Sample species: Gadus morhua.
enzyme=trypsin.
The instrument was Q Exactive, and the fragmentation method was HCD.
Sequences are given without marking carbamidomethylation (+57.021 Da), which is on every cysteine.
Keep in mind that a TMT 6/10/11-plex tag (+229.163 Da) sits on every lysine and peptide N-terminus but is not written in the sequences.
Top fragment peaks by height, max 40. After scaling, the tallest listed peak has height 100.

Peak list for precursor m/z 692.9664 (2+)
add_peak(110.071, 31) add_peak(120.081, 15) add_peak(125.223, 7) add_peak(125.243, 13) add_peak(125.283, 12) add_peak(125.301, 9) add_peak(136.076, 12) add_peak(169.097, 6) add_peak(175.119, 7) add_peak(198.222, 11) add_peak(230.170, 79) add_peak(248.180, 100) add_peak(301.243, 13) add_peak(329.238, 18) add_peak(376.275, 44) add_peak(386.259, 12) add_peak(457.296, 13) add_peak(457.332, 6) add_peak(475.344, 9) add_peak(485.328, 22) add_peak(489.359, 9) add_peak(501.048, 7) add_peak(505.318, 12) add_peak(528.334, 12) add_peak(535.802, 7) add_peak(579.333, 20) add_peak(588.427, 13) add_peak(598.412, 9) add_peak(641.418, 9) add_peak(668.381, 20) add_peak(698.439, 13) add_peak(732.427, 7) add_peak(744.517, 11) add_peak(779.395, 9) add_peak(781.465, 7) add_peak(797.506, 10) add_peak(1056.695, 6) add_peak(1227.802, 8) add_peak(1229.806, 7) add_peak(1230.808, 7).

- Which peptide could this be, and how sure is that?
  VQALGVLVK, almost certain

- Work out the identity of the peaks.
  230.170: intact tag, 301.243: a1, 329.238: b1, 376.275: y1, 457.296: b2, 457.332: y2-18, 475.344: y2, 528.334: b3, 588.427: y3, 641.418: b4, 698.439: b5, 744.517: y5, 797.506: b6, 1056.695: y8

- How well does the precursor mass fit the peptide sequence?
  Theoretical m/z = 692.9682, thus error = -2.6 ppm.

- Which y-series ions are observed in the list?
  y1, y2, y3, y5 and y8.

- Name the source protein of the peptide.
  N-acetyltaurine hydrolase (pter, A0A8C5C8Q1), residues 276 to 284.

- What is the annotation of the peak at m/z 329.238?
  The annotation at m/z 329.238 is b1, which stands for the first residue (V), charge 1+.